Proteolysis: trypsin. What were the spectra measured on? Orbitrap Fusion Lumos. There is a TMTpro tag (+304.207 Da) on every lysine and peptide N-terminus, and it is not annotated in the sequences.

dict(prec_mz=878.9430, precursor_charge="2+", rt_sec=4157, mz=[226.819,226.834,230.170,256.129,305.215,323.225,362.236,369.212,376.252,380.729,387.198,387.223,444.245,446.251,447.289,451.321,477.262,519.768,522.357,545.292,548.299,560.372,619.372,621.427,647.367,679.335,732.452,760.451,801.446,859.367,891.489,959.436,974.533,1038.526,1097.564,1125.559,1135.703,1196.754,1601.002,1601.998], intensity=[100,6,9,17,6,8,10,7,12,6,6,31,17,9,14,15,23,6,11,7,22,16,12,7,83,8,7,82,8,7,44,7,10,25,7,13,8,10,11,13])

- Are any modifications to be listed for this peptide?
  Yes - oxidation on M7.

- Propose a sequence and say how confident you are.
    GDAVIMM(+15.99)SSTGPTGI (99%)

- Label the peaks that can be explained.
  387.223 y4+
444.245 y5+
545.292 y6+
362.236 b1+
477.262 b2+
548.299 b3+
647.367 b4+
760.451 b5+
891.489 b6+
1038.526 b7+
1125.559 b8+
369.212 y4-H2O+
974.533 b7-CH4SO+
619.372 a4+
732.452 a5+
1097.564 a8+
256.129 int TGP
305.215 whole tag

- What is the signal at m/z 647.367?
  m/z 647.367 corresponds to b4+, i.e. the first 4 residues (GDAV), charge 1+.

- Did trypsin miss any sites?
  No missed sites.

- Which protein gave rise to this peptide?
  MaoC family protein (maoC, Q6MPS9), residues 125 to 139.